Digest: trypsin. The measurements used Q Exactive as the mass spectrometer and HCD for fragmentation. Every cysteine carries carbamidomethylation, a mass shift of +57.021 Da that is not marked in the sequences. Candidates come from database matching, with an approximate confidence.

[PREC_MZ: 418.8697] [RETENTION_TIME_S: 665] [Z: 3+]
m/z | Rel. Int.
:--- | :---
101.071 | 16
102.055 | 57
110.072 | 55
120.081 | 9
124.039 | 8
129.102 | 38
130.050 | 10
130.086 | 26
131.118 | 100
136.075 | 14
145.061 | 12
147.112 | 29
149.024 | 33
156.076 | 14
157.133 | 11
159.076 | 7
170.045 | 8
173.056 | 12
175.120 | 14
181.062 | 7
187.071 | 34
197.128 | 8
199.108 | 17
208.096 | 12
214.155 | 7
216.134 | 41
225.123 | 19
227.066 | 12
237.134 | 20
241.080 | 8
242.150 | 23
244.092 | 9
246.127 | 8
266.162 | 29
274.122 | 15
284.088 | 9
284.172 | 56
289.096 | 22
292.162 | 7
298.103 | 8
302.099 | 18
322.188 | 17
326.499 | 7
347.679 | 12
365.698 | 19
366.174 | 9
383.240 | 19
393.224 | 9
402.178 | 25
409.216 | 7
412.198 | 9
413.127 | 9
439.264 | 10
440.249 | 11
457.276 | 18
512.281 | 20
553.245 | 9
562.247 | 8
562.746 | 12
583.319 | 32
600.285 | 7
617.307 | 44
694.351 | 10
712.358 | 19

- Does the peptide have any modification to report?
  No modifications to list.

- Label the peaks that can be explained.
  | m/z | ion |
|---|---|
| 102.055 | Imm-E |
| 284.172 | y2 |
| 110.072 | Imm-H |
| 129.102 | y1-H2O |
| 583.319 | y5 |
| 147.112 | y1 |
| 266.162 | y2-H2O |
| 130.086 | y1-NH3 |
| 242.150 | b2 |
| 512.281 | y4 |
| 225.123 | b2-NH3 |
| 383.240 | y3 |
| 712.358 | y6 |
| 302.099 | int. DGE |
| 101.071 | Imm-Q |
| 562.746 | y10-NH3 2+ |
| 347.679 | y6-H2O 2+ |
| 694.351 | y6-H2O |
| 412.198 | y7-H2O 2+ |
| 284.088 | int. DGE-H2O |
| 366.174 | int. EVH |
| 562.247 | y10-H2O 2+ |
| 292.162 | y5 2+ |
| 214.155 | a2 |

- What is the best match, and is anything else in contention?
  * LQDGEEAEVHK [0.99]

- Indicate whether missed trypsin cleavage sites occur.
  The peptide contains none.

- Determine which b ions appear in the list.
  b2.

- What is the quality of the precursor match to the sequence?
  The m/z calculates to 418.8702, so the error is -1.2 ppm.